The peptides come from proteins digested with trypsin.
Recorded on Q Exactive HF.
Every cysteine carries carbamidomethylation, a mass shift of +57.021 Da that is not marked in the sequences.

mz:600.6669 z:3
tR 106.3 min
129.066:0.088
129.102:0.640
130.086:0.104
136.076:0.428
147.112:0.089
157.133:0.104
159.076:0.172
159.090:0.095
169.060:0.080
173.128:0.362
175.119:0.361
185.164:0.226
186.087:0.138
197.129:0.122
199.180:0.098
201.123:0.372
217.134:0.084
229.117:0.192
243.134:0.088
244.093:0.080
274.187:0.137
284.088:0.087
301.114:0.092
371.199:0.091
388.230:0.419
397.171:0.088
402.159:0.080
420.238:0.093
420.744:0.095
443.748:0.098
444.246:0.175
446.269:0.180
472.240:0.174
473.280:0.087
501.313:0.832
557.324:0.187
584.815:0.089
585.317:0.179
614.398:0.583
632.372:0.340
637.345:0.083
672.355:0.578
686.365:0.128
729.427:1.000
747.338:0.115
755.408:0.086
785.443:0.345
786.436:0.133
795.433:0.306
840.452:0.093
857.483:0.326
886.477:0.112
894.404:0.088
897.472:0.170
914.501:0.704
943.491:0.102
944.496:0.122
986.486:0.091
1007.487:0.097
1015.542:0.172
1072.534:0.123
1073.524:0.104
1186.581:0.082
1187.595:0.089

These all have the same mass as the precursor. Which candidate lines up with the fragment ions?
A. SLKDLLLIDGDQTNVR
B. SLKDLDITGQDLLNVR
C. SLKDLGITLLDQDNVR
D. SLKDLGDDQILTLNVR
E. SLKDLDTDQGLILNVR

B, that is, SLKDLDITGQDLLNVR.

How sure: high
Fragment ions: {"int(TG)": 159.076, "a2": 173.128, "y1": 175.119, "int(GQ)": 186.087, "b2": 201.123, "int(DL)": 229.117, "int(QD)": 244.093, "y2": 274.187, "int(GQD)": 301.114, "y3-NH3": 371.199, "y3": 388.230, "int(TGQD)": 402.159, "y7-H2O^2": 420.238, "y7-H2O^2 iso1": 420.744, "b8^2": 443.748, "b4": 444.246, "int(KDLD)": 472.240, "y4": 501.313, "b5": 557.324, "y5": 614.398, "b6": 672.355, "y6": 729.427, "b7": 785.443, "y7-NH3": 840.452, "y7": 857.483, "b8": 886.477, "y8-NH3": 897.472, "y8": 914.501, "b9": 943.491, "b9 iso1": 944.496, "y9": 1015.542, "b11": 1186.581, "b11 iso1": 1187.595}